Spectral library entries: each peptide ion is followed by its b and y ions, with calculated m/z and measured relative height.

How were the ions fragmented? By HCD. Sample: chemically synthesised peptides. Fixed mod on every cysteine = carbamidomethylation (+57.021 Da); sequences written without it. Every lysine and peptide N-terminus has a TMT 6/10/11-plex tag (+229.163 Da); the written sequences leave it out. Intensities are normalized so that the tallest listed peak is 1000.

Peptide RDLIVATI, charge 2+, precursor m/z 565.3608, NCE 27
"499.813","1000" (b(7) 2+); "449.290","480" (b(6) 2+); "233.150","300" (y(2))
"413.771","250" (b(5) 2+); "897.572","190" (b(6)); "501.298","140" (b(2))
"826.535","110" (b(5)); "364.237","90" (b(4) 2+); "132.102","80" (y(1))
"304.187","60" (y(3)); "727.466","60" (b(4)); "629.423","30" (y(6))
"386.271","20" (b(1))

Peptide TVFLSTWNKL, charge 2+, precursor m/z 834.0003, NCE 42
"331.218","1000" (b(1)); "577.355","870" (b(3)); "430.286","780" (b(2))
"777.471","550" (b(5)); "690.439","410" (b(4)); "603.403","320" (y(3))
"489.360","300" (y(2)); "977.562","300" (y(6)); "789.482","220" (y(4))
"890.530","170" (y(5)); "878.518","130" (b(6)); "1090.646","80" (y(7))
"1178.641","80" (b(8)); "1237.714","80" (y(8))

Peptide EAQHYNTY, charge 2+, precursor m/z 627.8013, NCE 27
"486.740","1000" (b(6) 2+); "695.367","700" (b(4)); "348.187","500" (b(4) 2+)
"537.264","470" (b(7) 2+); "558.308","370" (b(3)); "858.431","370" (b(5))
"429.719","360" (b(5) 2+); "283.129","110" (y(2)); "972.474","90" (b(6))
"397.172","60" (y(3)); "697.294","40" (y(5)); "182.081","30" (y(1))
"560.235","30" (y(4)); "359.213","20" (b(1)); "896.390","10" (y(7))

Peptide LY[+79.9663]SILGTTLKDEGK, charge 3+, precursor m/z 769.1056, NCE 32
"703.916","1000" (y(9) 2+); "562.340","890" (y(3)); "872.489","820" (b(11) 2+)
"376.276","730" (y(1)); "760.458","640" (y(10) 2+); "814.975","610" (b(10) 2+)
"433.297","540" (y(2)); "343.254","500" (b(1)); "677.367","410" (y(4))
"517.816","390" (y(5) 2+); "937.010","390" (b(12) 2+); "675.406","360" (y(8) 2+)
"982.031","350" (y(13) 2+); "786.400","320" (b(4)); "860.516","320" (y(12) 2+)
"574.358","310" (y(6) 2+); "624.882","300" (y(7) 2+); "899.484","300" (b(5))
"1034.625","290" (y(5)); "586.284","180" (b(2)); "817.000","130" (y(11) 2+)
"956.506","120" (b(6)); "965.521","100" (b(13) 2+)

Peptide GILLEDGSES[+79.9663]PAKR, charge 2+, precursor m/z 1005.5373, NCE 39
"700.467","1000" (y(4)); "400.276","940" (b(2)); "870.513","830" (b(6))
"513.360","790" (b(3)); "626.444","460" (b(4)); "287.192","400" (b(1))
"175.119","390" (y(1)); "755.486","230" (b(5)); "1014.567","120" (b(8))
"532.377","80" (y(2)); "1140.561","80" (y(8)); "1143.609","80" (b(9))
"927.535","60" (b(7))

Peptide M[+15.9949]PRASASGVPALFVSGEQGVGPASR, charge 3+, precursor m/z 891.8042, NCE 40
"1044.507","1000" (y(11)); "1143.575","500" (y(12)); "635.842","470" (b(11) 2+)
"1290.644","400" (y(13)); "957.475","380" (y(10)); "487.262","280" (y(5))
"551.797","260" (b(9) 2+); "771.411","260" (y(8)); "1102.588","240" (b(9))
"643.352","230" (y(7)); "692.384","210" (b(12) 2+); "600.324","170" (b(10) 2+)
"175.119","160" (y(1)); "1571.818","120" (y(16)); "430.241","110" (y(4))
"1403.728","110" (y(14)); "502.263","100" (b(8) 2+); "900.453","90" (y(9))
"1003.519","90" (b(8)); "1270.677","80" (b(11)); "586.331","70" (y(6))
"765.919","60" (b(13) 2+); "1474.765","60" (y(15)); "262.151","40" (y(2))
"377.206","40" (b(1)); "1149.104","40" (y(24) 2+); "1383.762","40" (b(12))
"859.466","20" (b(6)); "864.457","20" (y(18) 2+); "244.135","10" (y(5) 2+)
"333.188","10" (y(3))